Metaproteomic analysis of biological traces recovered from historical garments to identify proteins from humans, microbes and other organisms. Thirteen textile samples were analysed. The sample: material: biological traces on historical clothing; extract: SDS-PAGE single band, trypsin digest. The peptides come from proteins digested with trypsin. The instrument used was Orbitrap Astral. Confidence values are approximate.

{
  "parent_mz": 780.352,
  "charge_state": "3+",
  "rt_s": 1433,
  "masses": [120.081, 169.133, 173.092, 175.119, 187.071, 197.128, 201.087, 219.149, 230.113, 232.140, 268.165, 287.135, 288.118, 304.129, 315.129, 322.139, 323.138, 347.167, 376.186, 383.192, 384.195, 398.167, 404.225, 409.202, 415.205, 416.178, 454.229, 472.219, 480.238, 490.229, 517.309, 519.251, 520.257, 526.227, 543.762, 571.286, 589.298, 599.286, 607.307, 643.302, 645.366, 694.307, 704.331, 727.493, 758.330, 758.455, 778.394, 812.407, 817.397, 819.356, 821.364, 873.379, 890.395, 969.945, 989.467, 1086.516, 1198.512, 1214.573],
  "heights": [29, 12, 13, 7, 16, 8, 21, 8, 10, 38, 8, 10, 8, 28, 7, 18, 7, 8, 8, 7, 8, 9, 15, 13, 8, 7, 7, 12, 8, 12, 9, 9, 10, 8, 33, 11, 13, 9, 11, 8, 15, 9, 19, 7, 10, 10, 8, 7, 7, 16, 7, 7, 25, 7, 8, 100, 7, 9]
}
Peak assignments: 175.119 = y1 | 187.071 = b2 | 288.118 = a3 | 409.202 = y6++ | 589.298 = y4 | 607.307 = y10++ | 704.331 = y5 | 817.397 = y6
Putative peptide: DAEGSIHWDDPDLAIDWPMR [good]
Modified residues: none | Elemental formula: C103H147N27O34S | Bond coverage: 6 of 19 | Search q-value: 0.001 | Order not fixed by the main ion series: D1-A2, E3-D10, P11-A14, W17-M19